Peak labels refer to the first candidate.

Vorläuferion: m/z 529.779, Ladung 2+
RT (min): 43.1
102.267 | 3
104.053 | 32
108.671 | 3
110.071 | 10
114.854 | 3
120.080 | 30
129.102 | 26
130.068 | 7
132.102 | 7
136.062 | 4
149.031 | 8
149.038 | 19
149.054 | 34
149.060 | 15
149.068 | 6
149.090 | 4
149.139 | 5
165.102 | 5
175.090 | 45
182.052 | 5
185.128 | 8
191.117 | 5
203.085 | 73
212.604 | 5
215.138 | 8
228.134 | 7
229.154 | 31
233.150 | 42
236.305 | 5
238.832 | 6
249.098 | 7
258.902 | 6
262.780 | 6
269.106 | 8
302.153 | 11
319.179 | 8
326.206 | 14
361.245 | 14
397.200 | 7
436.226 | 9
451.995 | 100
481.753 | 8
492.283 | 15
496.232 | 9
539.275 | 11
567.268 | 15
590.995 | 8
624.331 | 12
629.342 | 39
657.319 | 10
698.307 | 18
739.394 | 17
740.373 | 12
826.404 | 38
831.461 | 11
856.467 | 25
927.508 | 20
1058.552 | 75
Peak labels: {"y(1)+ +L": 132.102, "y(2)+ +T": 233.150, "y(3)+ +K": 361.245, "y(4)+ +M": 492.283, "y(5)+ +H": 629.342, "y(7)+ +VQ": 856.467, "y(8)+ +A": 927.508, "b(2)+ +MA": 203.085, "b(3)+ +V": 302.153, "b(5)+ +QH": 567.268, "b(6)+ +M": 698.307, "b(7)+ +K": 826.404, "y(2)-H2O+": 215.138, "y(6)-H2O+": 739.394, "y(6)-NH3+": 740.373, "a(2)+": 175.090, "a(5)+": 539.275, "precursor+": 1058.552, "internal VQ": 228.134, "internal HM": 269.106, "internal HMK": 397.200, "internal AVQH": 436.226, "internal VQHM": 496.232, "M immonium": 104.053, "H immonium": 110.071}
Top candidate: MAVQHMKTL
Probability: 0.99
Modifications: none
Elemental formula: C45H79N13O12S2
Theoretical neutral mass: 1057.5413 Da
Share of listed intensity explained: 57%
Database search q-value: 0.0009
Protein match: Basic helix-loop-helix ARNT-like protein 1 (BMAL1, O00327)
Organism: Homo sapiens
Precursor neutral mass: 1057.543 Da
Order taken from the database: none

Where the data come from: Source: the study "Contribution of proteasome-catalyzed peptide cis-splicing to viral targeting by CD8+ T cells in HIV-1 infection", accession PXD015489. Organism(s): Homo sapiens. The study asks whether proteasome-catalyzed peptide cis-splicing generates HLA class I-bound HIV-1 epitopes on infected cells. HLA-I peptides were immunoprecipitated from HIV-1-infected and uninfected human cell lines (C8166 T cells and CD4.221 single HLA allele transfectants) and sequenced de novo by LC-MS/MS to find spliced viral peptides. Recorded for this sample: strain: CD4.221 HLA-C*03:03 transfectant; material: B cell line cells; treatment: HIV-1 NL4-3 infection; extract: HLA class I-bound peptides (W6/32 immunoprecipitation). Undigested sample; no protease applied. Instrument: Orbitrap Fusion Lumos.